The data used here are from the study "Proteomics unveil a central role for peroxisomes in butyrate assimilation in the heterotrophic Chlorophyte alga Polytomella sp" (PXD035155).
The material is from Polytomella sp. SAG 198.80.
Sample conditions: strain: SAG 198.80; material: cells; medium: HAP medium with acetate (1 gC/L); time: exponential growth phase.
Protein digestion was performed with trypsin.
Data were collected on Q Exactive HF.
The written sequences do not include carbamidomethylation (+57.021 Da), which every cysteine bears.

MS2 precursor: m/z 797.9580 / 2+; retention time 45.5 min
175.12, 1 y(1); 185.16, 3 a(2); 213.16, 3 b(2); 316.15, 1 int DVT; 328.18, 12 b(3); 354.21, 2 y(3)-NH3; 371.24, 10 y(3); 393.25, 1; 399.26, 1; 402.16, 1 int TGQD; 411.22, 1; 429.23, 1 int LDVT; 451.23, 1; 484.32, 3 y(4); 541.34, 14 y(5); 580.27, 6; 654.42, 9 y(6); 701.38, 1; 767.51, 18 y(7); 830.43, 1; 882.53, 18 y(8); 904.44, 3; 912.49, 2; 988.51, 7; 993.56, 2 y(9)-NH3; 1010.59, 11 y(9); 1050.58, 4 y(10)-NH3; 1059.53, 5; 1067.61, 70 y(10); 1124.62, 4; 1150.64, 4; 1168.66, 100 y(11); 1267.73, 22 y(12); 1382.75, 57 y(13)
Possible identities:
1) VLDVTGQDLIGLPVR 0.99
PTMs: none
Formula: C71H123N19O22
Monoisotopic mass: 1593.9090 Da
Matched intensity: 90%
Bonds covered: 12 of 14
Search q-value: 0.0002
Protein: leucine--tRNA ligase (PPAR00522_LOCUS6220, A0A7S0UUZ6)
Residues: 357-371
Measured neutral mass: 1593.901 Da
Order taken from the database: V1-L2, P13-V14